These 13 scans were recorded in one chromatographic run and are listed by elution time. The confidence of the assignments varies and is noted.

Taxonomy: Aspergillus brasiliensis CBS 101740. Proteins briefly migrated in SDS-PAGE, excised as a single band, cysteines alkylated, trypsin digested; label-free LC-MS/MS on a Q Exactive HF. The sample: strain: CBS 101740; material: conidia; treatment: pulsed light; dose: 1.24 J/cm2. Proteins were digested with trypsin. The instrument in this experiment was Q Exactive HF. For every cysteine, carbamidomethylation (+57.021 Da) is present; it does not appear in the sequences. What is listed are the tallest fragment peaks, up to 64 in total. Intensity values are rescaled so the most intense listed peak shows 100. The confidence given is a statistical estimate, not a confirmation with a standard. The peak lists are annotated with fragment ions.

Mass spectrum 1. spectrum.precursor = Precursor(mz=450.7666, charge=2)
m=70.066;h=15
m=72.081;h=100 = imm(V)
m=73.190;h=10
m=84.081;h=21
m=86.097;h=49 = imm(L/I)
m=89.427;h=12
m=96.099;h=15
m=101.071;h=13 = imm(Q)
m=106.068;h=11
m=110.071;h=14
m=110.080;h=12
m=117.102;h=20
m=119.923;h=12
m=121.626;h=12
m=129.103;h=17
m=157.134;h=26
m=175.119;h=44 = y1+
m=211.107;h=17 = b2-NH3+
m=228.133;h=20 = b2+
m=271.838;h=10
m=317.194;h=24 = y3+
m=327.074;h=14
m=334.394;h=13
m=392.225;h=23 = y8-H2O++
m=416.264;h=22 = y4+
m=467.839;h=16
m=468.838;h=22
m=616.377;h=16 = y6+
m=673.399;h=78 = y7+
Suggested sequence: VQGSIVAAR
Estimated probability: 0.99
Molecular formula: C38H69N13O12
Calculated mass: 899.5189 Da
Residues the ladder does not order: V1-Q2, S4-I5

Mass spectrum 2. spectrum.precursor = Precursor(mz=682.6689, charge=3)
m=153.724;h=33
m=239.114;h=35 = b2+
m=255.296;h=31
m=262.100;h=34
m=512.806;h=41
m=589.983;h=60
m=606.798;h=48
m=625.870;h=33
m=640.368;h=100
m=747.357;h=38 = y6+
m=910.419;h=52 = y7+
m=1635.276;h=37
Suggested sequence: THSASITAGPNVYEADEKR
Estimated probability: 0.60

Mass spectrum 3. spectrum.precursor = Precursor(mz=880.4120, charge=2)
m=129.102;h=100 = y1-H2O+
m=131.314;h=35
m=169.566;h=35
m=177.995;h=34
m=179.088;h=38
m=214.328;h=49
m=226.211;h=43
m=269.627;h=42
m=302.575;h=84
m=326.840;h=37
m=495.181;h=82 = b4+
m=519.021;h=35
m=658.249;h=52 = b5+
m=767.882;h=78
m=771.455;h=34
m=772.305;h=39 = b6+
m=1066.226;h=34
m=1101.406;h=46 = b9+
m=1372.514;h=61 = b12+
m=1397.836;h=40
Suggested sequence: (ac)-ADEHYNAEEAAEIKK
Estimated probability: 0.90
Molecular formula: C75H114N20O29
Calculated mass: 1758.8061 Da
Residues the ladder does not order: A1-H4, A7-E9, A10-E12, I13-K15

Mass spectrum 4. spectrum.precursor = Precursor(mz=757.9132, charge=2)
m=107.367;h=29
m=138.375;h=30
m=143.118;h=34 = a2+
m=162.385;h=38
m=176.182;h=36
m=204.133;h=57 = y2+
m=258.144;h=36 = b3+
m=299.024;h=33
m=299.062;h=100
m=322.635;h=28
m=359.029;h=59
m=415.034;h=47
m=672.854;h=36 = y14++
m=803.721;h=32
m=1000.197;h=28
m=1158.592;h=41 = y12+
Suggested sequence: GLSVGEGGKIVNAEGK
Estimated probability: 0.90
Molecular formula: C64H111N19O23
Calculated mass: 1513.8100 Da
Residues the ladder does not order: G1-L2, G5-E14, G15-K16

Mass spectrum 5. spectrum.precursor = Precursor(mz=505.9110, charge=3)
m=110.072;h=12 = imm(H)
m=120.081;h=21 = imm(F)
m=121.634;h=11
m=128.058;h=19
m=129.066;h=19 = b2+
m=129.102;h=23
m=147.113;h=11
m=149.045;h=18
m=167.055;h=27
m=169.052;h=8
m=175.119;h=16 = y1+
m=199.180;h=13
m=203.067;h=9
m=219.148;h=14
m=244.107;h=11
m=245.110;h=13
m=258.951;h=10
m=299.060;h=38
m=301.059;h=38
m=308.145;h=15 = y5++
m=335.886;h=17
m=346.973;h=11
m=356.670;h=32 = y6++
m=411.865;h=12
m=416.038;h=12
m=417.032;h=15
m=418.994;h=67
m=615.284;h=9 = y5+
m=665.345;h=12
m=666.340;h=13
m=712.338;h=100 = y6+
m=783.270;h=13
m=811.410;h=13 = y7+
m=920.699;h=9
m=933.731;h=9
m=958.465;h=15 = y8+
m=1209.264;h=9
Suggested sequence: GASDGGIFVPHSESR
Estimated probability: 0.90
Molecular formula: C64H98N20O23
Calculated mass: 1514.7114 Da
Residues the ladder does not order: G1-A2, S3-I7, H11-S14

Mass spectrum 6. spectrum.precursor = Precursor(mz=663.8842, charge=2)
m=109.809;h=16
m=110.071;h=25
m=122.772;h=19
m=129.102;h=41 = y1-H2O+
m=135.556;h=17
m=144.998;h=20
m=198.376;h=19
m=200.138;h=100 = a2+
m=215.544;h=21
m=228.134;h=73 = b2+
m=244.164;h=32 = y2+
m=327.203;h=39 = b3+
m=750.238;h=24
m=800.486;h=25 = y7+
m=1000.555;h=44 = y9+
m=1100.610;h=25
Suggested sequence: NLVAEVSIKEPK
Estimated probability: 0.90
Molecular formula: C59H103N15O19
Calculated mass: 1325.7555 Da
Residues the ladder does not order: N1-L2, A4-E5, V6-E10, P11-K12

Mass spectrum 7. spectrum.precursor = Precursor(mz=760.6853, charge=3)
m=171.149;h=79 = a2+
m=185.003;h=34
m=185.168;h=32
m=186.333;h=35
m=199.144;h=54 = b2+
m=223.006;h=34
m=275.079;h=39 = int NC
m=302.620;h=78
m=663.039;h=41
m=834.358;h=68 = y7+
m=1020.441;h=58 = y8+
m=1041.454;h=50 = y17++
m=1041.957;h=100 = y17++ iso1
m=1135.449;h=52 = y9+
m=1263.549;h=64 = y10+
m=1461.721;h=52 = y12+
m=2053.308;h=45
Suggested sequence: VVNCSCVVVKDWGEESQER
Estimated probability: 0.90
Molecular formula: C94H150N28O34S2
Calculated mass: 2279.0311 Da
Residues the ladder does not order: N3-V7, G13-R19

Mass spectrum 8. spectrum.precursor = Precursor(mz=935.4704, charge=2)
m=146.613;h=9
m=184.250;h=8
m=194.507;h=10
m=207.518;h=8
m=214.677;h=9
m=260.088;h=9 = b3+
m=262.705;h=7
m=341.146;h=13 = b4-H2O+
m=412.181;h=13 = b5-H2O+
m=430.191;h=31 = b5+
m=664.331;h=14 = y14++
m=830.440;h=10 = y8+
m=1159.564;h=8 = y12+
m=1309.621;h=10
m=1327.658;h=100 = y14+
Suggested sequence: DGSVAIPAGSNAPVATESAR
Estimated probability: 0.90
Molecular formula: C77H128N24O30
Calculated mass: 1868.9228 Da
Residues the ladder does not order: D1-S3, V4-A5, P7-A8, G9-A12, P13-R20

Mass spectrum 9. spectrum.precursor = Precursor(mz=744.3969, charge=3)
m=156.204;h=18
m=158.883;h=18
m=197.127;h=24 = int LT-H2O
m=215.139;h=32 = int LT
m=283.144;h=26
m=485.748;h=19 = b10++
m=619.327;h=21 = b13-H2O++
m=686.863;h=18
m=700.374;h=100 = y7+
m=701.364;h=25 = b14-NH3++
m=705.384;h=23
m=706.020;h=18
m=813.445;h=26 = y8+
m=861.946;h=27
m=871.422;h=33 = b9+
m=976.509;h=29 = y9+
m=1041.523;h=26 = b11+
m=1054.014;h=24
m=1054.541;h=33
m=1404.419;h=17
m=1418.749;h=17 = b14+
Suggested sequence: RPEGGSSSLVALTYIPSNAGVR
Estimated probability: 0.90
Molecular formula: C96H159N29O32
Calculated mass: 2230.1706 Da
Residues the ladder does not order: R1-L9, L12-T13, P16-R22

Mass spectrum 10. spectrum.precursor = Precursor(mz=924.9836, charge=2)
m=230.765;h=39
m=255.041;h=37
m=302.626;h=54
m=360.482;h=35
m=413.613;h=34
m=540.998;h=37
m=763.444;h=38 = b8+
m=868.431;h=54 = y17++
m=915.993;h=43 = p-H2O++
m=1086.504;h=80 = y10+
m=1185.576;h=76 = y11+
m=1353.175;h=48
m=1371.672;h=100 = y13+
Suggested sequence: IGAVHSVVFAGFSSDSLR
Estimated probability: 0.60

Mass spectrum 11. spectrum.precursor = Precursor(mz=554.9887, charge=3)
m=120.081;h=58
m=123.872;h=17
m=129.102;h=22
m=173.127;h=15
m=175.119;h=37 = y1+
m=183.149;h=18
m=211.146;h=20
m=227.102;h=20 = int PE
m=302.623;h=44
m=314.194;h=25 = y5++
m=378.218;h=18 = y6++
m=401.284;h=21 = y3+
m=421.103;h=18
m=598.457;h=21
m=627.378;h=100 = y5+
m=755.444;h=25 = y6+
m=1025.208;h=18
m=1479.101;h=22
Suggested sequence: VNGQPLSLVQPEILR
Estimated probability: 0.90
Molecular formula: C74H127N21O22
Calculated mass: 1661.9465 Da
Residues the ladder does not order: V1-V9, P11-E12

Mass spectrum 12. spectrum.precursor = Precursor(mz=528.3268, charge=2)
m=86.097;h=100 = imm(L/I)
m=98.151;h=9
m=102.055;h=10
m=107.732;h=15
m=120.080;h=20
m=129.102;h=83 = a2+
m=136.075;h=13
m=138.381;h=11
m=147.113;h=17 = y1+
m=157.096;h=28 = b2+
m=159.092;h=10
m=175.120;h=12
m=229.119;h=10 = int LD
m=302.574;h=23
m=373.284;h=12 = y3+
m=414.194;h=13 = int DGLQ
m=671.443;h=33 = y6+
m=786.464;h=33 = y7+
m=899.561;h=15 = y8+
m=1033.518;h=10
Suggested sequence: GVLDGLQLLK
Estimated probability: 0.99
Molecular formula: C48H86N12O14
Calculated mass: 1054.6386 Da
Residues the ladder does not order: G1-V2, G5-Q7

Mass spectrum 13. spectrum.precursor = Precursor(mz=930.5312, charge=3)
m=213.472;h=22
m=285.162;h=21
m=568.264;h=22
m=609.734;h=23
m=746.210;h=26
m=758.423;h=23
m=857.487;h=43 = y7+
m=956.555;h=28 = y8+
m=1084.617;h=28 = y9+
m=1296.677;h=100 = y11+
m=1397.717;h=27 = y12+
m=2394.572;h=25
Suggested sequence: ILETLLLLQQGGITPDQVQLAQELR
Estimated probability: 0.60